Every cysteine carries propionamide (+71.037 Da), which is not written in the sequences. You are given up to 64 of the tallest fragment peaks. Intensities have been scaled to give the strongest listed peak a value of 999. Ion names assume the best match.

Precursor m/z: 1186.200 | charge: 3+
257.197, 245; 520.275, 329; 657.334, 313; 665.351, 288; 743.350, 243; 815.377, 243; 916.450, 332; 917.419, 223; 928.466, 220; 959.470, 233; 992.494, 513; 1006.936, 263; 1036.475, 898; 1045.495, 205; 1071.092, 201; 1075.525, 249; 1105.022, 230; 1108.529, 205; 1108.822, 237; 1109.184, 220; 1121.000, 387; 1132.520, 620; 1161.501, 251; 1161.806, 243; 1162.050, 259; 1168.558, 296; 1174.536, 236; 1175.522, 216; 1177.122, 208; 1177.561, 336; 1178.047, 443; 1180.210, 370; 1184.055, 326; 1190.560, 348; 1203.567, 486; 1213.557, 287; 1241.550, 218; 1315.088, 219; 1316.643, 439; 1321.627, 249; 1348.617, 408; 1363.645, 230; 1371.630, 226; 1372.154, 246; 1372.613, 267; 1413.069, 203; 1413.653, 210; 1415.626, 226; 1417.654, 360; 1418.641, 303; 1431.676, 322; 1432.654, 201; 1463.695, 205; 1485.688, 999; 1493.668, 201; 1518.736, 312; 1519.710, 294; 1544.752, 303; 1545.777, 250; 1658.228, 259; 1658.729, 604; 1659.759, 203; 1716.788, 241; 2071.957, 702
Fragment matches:
520.275: y5
657.334: y6 +H
916.450: y9 +STA
1045.495: y10 +E
1132.520: y11 +S
1203.567: y12 +A
1316.643: y13 +L
1431.676: y14 +D
1544.752: y15 +L
1659.759: y16 +D
1716.788: y17 +G
2071.957: y20 +PEE
1036.475: y20(2+)
1105.022: y21(2+) +H
1184.055: y23(2+) +SA
1241.550: y24(2+) +D
1315.088: y25(2+) +F
1371.630: y26(2+) +L
1493.668: y28(2+) +ED
1658.228: y31(2+) +AEE
815.377: b7
928.466: b8 +L
1075.525: b9 +F
1190.560: b10 +D
1348.617: b12 +SA
1485.688: b13 +H
743.350: b13(2+)
1006.936: b18(2+)
1121.000: b20(2+) +LD
1413.653: y14-18
1175.522: y23-17(2+)
1180.210: precursor-18(3+)
1658.729: y31(2+) isotope
Hits:
#1 KLAEEEDLFDSAHPEEGDLDLASESTAHAQSSK, probability 90%
Modified residues: none
Explained intensity: 59%
Bonds covered: 19 of 32
Measured neutral mass: 3555.578 Da
Stretches of unproven order: K1-L2, A3-E5, E6-D7, S11-A12, P14-E16, S25-A27, A29-K33

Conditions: The biological source of the sample is Homo sapiens. For digestion, trypsin was used. The mass spectrometer used was Q Exactive HF, with HCD as the fragmentation method.